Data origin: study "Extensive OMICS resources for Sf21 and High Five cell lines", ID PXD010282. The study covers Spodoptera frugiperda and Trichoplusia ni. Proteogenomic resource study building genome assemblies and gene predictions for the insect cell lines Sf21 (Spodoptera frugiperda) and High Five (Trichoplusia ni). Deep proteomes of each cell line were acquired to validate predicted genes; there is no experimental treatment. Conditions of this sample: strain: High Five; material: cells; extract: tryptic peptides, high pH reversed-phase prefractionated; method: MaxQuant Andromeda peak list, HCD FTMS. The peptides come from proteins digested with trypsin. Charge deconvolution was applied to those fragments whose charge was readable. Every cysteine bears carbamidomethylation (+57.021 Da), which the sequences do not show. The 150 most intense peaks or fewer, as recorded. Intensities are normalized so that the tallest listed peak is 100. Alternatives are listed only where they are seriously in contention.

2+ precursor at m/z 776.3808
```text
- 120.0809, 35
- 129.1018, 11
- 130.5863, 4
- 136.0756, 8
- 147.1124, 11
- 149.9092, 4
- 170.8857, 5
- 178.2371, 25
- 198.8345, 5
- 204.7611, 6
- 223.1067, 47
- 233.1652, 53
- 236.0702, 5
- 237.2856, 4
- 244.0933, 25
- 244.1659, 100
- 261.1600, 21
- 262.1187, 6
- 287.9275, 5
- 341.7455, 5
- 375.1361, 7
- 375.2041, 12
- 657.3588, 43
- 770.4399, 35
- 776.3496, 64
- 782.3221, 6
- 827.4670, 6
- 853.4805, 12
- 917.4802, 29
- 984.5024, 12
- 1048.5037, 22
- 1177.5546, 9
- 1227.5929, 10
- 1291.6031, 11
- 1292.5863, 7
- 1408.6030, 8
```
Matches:
1) LFNEMM(+15.99)IGENIPK (strong, 95%)
PTMs: oxidation on M6 | Molecular formula: C68H110N16O21S2 | Monoisotopic mass: 1550.7473 Da | Mass error: -0.2 ppm | Matched intensity: 66% | Cleavages seen: 8 of 12 | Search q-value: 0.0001 | From protein: DNA-directed RNA polymerase III subunit RPC5 (LOC113494687, A0A7E5VL33) | Measured neutral mass: 1550.747 Da | Order not shown by the fragments: L1-F2, G8-I11
Fragment ions: y2 (244.1659); a2 (233.1652); y6 (657.3588); imm(F) (120.0809); y7 (770.4399); y8 (917.4802); internal NE (244.0933); y9 (1048.5037); b2 (261.1600); y8-CH4SO (853.4805); b3 (375.2041); y11 (1291.6031); y1-H2O (129.1018); y1 (147.1124); y10 (1177.5546); internal NEM (375.1361); internal FN (262.1187); b6 (782.3221)